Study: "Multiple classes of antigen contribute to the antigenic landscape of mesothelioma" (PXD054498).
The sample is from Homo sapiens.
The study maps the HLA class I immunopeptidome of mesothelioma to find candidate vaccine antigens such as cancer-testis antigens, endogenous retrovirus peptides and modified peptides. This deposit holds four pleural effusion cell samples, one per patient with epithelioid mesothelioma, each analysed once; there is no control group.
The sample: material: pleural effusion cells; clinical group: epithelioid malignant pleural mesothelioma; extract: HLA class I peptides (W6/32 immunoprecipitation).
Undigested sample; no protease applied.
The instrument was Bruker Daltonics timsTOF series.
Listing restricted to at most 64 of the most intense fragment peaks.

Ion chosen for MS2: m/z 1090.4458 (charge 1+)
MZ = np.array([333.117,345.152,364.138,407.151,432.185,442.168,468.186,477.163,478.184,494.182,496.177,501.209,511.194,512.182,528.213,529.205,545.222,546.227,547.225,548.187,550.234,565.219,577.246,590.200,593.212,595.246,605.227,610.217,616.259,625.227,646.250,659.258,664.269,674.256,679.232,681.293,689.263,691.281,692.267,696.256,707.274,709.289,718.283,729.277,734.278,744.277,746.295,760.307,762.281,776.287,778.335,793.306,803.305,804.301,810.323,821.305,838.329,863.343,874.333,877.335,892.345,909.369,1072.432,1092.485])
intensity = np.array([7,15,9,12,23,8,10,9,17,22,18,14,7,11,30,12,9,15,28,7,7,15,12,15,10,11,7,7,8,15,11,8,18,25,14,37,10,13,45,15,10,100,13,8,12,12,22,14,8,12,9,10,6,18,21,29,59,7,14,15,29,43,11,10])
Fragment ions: 545.222 (y4) | 659.258 (y5 +N) | 746.295 (y6 +S) | 877.335 (y7 +M) | 345.152 (b3 +NVM) | 432.185 (b4 +S) | 546.227 (b5 +N) | 709.289 (b6 +Y) | 838.329 (b7 +E) | 909.369 (b8 +A) | 528.213 (b5-H2O) | 529.205 (b5-NH3) | 691.281 (b6-H2O) | 692.267 (b6-NH3) | 821.305 (b7-NH3) | 892.345 (b8-NH3) | 681.293 (a6) | 1072.432 (precursor-H2O) | 333.117 (int. MSN) | 407.151 (int. NYE) | 478.184 (int. NYEA) | 494.182 (int. SNYE) | 496.177 (int. MSNY)
Match: NVMSNYEAY (confidence 0.99)
PTMs: none | Measured neutral mass: 1089.439 Da | Residues whose order the peaks leave open: N1-V2